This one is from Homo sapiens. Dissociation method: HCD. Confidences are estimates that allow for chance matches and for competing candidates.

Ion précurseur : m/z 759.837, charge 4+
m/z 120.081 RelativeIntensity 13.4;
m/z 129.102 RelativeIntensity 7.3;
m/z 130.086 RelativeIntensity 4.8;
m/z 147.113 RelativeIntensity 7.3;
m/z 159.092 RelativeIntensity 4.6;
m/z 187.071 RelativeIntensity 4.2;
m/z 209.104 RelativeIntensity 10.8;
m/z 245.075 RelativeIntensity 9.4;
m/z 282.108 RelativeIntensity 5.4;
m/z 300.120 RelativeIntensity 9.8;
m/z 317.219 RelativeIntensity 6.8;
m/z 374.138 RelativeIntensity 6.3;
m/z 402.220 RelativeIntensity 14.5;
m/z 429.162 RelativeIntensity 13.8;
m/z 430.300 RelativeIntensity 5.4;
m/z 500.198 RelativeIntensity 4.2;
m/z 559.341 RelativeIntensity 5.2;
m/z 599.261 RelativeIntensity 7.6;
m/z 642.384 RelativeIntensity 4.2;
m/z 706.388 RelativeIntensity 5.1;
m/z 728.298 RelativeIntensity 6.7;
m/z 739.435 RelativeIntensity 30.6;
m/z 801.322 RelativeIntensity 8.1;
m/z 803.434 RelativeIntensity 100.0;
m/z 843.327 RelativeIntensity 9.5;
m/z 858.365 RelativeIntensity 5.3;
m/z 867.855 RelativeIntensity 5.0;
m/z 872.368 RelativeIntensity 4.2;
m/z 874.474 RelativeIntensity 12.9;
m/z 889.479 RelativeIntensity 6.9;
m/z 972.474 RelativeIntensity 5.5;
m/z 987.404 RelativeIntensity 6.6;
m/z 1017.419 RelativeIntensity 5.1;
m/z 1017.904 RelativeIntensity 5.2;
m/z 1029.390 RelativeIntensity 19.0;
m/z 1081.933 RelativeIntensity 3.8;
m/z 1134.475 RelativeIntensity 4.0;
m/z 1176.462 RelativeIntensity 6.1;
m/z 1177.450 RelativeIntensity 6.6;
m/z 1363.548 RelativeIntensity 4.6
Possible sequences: {"AHGEGFEDGEFWKDEPSDEAPM(+15.99)ELGLK": "99%"}
Mods: oxidation on M22
Molecular formula: C133H190N32O48S
Calculated monoisotopic mass: 3035.3131 Da
Matched intensity: 86%
Bond coverage: 15 of 26
Residues whose order the peaks leave open: A1-H2, G3-F6, G9-E10, W12-E15, P16-D18, G25-L26
Peak annotations: 803.434 (y7), 739.435 (y7-CH4SO), 1029.390 (b10), 402.220 (y7^2), 429.162 (internal-DEPS), 120.081 (F immonium), 874.474 (y8), 209.104 (b2), 300.120 (internal-PSD), 843.327 (b8), 245.075 (internal-ED), 599.261 (b6), 129.102 (y1-H2O), 147.113 (y1), 317.219 (y3), 728.298 (b7), 374.138 (internal-PM(+15.99)E), 1176.462 (b11), 282.108 (internal-PSD-H2O), 430.300 (y4), 559.341 (y5), 1017.419 (b18^2), 706.388 (y6), 867.855 (b15^2), 130.086 (y1-NH3), 159.092 (W immonium), 500.198 (internal-PSDEA), 642.384 (y6-CH4SO), 187.071 (internal-GE), 1081.933 (b19^2)